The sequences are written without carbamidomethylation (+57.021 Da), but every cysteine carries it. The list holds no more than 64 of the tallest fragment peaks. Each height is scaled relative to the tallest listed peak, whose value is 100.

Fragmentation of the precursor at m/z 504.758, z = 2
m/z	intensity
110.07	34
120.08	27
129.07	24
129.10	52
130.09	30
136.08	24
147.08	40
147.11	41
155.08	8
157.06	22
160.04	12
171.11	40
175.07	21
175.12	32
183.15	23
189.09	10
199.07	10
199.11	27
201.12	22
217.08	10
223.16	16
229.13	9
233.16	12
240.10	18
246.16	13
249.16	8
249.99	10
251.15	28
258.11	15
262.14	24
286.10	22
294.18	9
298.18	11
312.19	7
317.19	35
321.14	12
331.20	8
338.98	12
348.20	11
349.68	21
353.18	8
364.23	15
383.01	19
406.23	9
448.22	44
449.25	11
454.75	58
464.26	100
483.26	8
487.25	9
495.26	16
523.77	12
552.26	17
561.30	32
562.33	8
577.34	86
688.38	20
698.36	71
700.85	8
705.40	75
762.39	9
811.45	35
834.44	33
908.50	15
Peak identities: 175.12 [y1 +R], 246.16 [y2 +A], 317.19 [y3 +A], 464.26 [y4 +F], 577.34 [y5 +L], 705.40 [y6 +Q], 834.44 [y7 +E], 175.07 [b2 +SS], 229.13 [y2-NH3], 688.38 [y6-NH3], 157.06 [b2-H2O], 286.10 [b3-H2O], 147.08 [a2], 120.08 [imm F]
Candidates: {"SSEQLFAAR": 0.99}
Modified residues: none
Chemical formula: C43H69N13O15
Bond coverage: 7 of 8

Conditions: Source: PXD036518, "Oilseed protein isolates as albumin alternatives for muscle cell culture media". Sample conditions: organism: Glycine max; material: soybean protein isolate; extract: alkaline extraction, acid precipitation, soluble at pH 7.2, ultrafiltration 3 kDa. The digesting enzyme was trypsin. Mass spectrometer: Orbitrap Exploris 480. Fragmentation method: HCD.